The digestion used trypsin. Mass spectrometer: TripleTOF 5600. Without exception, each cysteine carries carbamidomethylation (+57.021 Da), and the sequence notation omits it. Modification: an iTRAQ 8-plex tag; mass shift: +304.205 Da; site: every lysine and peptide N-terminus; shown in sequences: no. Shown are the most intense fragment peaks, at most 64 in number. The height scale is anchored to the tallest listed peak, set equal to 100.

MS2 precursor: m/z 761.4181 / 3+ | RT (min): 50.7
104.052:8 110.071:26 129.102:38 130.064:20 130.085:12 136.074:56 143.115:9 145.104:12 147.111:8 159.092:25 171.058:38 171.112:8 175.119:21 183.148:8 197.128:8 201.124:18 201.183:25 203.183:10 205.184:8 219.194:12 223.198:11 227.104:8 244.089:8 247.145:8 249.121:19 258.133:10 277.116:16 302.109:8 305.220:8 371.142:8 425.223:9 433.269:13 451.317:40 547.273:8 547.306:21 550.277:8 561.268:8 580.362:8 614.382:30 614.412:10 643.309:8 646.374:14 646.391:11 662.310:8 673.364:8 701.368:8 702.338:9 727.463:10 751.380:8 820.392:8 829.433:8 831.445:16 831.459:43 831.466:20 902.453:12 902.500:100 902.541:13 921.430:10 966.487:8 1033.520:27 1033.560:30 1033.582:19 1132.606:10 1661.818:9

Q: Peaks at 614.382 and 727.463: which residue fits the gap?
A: The interval measures 113.081 and matches leucine or isoleucine (L/I), residue mass 113.084.

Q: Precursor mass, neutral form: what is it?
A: 2281.232 Da [(m/z − 1.00728) × 3].

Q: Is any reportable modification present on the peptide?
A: No modification to report.

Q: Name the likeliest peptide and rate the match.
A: QNVNAAMVFEFLYK
How sure: 99%
Next best: -

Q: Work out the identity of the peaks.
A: b6 at 902.500 | Y immonium at 136.074 | b5 at 831.459 | y1 at 451.317 | y2 at 614.382 | b2 at 547.306 | b1 at 433.269 | b3 at 646.391 | b8 at 1132.606 | y3 at 727.463 | M immonium at 104.052

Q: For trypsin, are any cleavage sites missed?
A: None present.

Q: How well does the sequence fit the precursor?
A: Compared with the calculated m/z (761.4203), the error amounts to -2.9 ppm.

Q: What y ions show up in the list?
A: y1, y2 and y3.